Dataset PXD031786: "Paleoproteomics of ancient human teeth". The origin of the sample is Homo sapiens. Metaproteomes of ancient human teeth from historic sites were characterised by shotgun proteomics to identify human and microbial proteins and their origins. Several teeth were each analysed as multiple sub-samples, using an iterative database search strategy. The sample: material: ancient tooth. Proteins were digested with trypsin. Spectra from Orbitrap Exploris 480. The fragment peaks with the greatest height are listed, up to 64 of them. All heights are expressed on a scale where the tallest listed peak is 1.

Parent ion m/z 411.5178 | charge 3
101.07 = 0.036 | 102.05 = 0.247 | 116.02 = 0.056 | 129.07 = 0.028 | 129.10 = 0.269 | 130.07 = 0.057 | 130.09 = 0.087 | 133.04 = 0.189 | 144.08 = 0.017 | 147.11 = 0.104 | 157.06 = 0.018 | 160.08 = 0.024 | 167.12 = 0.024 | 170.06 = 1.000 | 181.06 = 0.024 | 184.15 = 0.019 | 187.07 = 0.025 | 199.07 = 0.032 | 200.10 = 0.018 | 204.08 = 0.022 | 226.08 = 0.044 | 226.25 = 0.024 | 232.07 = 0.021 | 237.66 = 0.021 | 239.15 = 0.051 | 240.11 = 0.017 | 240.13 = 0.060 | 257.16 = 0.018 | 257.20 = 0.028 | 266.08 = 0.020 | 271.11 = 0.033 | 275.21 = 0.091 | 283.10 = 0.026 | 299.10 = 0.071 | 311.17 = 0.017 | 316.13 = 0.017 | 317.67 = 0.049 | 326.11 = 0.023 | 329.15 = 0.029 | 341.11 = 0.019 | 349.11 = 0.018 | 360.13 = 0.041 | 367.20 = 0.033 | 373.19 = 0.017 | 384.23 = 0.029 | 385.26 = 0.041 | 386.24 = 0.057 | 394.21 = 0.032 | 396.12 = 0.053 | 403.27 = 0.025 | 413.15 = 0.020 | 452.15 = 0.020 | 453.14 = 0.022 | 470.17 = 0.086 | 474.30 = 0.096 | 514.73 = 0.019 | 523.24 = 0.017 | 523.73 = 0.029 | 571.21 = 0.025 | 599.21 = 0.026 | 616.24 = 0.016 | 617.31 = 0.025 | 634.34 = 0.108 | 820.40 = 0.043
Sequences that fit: {"WEN(-nh3)GEC(cam)AQKK": "75%", "something else": "25%"}
Peak assignments: immonium Q = 101.07; immonium E = 102.05; y1-H2O = 129.10; y1-NH3 = 130.09; immonium C(cam) = 133.04; y1 = 147.11; y4++ = 237.66; y2-H2O = 257.20; y2 = 275.21; b2 = 316.13; y5++ = 317.67; int C(cam)AQ = 360.13; y6-H2O++ = 373.19; y3-H2O = 385.26; y3-NH3 = 386.24; b3-NH3 = 396.12; y3 = 403.27; b3 = 413.15; b4-H2O = 452.15; b4-NH3 = 453.14; b4 = 470.17; y4 = 474.30; y9-H2O++ = 514.73; y9++ = 523.73; a5 = 571.21; b5 = 599.21; y5-NH3 = 617.31; y5 = 634.34; y7 = 820.40